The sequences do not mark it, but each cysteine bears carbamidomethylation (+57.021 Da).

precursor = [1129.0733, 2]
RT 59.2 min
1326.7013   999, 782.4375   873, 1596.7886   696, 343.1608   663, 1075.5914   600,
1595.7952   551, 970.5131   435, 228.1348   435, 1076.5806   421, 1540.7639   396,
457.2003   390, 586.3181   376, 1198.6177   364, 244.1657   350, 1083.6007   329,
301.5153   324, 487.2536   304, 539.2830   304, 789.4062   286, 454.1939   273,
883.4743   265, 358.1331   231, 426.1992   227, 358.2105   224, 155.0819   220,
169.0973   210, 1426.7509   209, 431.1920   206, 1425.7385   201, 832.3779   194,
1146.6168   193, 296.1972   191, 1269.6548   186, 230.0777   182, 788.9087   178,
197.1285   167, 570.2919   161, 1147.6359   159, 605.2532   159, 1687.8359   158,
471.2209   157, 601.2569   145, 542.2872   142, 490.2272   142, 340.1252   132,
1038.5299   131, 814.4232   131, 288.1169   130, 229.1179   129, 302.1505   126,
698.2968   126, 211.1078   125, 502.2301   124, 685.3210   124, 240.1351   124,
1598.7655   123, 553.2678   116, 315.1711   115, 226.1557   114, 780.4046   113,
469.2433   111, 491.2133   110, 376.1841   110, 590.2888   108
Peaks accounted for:
- 244.1657: y2
- 358.2105: y3
- 487.2536: y4
- 586.3181: y5
- 782.4375: y7
- 883.4743: y8
- 970.5131: y9
- 1083.6007: y10
- 1198.6177: y11
- 1269.6548: y12
- 1326.7013: y13
- 1425.7385: y14
- 1540.7639: y15
- 1687.8359: y16
- 228.1348: b2
- 457.2003: b4
- 570.2919: b5
- 832.3779: b7
- 226.1557: y2-H2O
- 469.2433: y4-H2O
- 211.1078: b2-NH3
- 553.2678: b5-NH3
- 542.2872: a5
- 197.1285: int PV
- 229.1179: int DL
- 230.0777: int ND
- 296.1972: int PVV
- 343.1608: int NDL
- 358.1331: int QND
- 376.1841: int DLF
- 471.2209: int QNDL
- 490.2272: int NDLF
- 491.2133: int DLFD
- 539.2830: int PVVEN
- 1426.7509: y14 M+1
Top candidate: VQNDLFDVGADLSTPVVENPK
Certainty: very high, 98%
Modifications: none
Chemical formula: C99H157N25O35
Calculated monoisotopic mass: 2256.1274 Da
Bond coverage: 16 of 20
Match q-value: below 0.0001
Measured neutral mass: 2256.132 Da
Stretches of unproven order: V1-Q2, N3-D4, P15-V16, P20-K21

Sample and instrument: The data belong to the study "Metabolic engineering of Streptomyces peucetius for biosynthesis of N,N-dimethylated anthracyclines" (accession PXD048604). The sample comes from Streptomyces peucetius subsp. caesius. Enzymatic digestion was performed using trypsin. MS instrument: Q Exactive HF | fragmentation: HCD.